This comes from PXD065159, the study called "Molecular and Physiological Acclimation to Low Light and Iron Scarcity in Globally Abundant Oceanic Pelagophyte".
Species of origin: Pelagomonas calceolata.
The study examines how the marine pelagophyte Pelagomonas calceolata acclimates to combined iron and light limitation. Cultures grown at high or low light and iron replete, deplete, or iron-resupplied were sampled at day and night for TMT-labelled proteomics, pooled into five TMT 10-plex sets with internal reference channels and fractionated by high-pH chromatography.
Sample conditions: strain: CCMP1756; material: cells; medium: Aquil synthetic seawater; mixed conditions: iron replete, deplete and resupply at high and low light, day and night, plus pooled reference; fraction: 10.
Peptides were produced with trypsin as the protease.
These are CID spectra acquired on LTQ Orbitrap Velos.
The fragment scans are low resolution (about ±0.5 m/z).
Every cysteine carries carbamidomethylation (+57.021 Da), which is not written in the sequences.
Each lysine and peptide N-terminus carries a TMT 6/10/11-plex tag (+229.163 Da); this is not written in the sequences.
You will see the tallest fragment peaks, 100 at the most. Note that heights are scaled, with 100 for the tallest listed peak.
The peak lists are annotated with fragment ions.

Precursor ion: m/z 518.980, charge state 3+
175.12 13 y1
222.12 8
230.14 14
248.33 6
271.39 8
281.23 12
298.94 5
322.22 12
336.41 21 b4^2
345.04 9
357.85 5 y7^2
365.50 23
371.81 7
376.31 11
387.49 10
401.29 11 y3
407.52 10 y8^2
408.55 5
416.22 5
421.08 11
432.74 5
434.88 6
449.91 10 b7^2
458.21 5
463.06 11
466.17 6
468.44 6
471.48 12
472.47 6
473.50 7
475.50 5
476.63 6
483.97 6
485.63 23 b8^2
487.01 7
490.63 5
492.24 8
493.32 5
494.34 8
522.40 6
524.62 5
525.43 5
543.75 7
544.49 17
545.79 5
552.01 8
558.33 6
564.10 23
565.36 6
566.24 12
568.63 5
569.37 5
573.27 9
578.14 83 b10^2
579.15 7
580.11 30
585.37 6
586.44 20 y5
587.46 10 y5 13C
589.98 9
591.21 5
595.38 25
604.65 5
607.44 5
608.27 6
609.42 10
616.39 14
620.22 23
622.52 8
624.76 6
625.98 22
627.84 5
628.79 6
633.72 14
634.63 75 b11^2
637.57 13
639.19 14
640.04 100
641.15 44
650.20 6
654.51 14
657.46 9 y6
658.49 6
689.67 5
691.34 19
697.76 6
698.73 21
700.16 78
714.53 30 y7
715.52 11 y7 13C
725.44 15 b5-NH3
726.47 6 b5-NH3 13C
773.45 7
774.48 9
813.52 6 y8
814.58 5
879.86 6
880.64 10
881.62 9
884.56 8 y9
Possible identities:
#1 GRVEAVGAGQLLR - very strong, 99%
Chemical formula: C64[13C]4H120N21[15N]O19 | Monoisotopic mass: 1553.9205 Da | Matched intensity: 28% | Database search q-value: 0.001 | Observed mass: 1553.918 Da | Residues whose order the peaks leave open: G1-E4, G9-Q10